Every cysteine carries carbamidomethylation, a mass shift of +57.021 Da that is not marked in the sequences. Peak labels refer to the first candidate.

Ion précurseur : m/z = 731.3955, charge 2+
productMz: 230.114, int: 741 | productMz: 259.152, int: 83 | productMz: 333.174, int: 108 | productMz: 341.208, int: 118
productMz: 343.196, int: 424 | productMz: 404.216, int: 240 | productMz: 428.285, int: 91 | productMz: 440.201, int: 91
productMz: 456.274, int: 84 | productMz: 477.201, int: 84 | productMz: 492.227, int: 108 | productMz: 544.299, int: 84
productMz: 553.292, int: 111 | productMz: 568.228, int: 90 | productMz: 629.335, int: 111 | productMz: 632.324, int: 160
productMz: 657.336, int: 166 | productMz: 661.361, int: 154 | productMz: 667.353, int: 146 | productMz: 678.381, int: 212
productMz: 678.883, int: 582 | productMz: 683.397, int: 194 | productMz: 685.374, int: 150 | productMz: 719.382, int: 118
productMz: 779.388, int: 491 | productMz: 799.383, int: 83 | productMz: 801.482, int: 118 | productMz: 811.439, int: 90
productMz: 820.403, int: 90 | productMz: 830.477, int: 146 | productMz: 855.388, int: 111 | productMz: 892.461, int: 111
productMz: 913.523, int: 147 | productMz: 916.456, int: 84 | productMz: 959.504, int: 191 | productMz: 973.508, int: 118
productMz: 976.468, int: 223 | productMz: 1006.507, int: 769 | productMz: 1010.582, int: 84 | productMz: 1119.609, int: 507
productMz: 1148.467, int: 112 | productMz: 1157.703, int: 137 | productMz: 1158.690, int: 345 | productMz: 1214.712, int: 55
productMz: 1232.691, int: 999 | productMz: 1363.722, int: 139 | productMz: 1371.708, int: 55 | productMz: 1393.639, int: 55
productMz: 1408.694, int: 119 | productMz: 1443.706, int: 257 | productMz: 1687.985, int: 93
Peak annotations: {"333.174": "y3 +EGK", "404.216": "y4 +A", "632.324": "y6 +EV", "779.388": "y7 +F", "892.461": "y8 +L", "1006.507": "y9 +N", "1119.609": "y10 +I", "1232.691": "y11 +L", "230.114": "b2 +TQ", "343.196": "b3 +L", "456.274": "b4 +I", "683.397": "b6 +NL", "830.477": "b7 +F", "959.504": "b8 +E", "1214.712": "y11-18", "553.292": "b5-17", "428.285": "a4"}
Leading candidate: TQLINLFEVAEGK 0.99
Chemical formula: C66H108N16O21
Precursor error: -7.6 ppm
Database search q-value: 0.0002
Protein: Probable GTP-binding protein EngB (engB, A6TG68)
Protein's organism: Klebsiella pneumoniae
Order not shown by the fragments: T1-Q2, E11-K13

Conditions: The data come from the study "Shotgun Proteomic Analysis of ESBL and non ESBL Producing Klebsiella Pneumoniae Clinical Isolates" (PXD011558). The sample material stems from Klebsiella pneumoniae subsp. pneumoniae KP5-1. Proteins reduced with DTT, alkylated with iodoacetamide and digested overnight with trypsin at 37°C; analysed by shotgun LC-MS/MS on a TripleTOF 5600. The proteins underwent trypsin digestion. Analysis was carried out on TripleTOF 5600.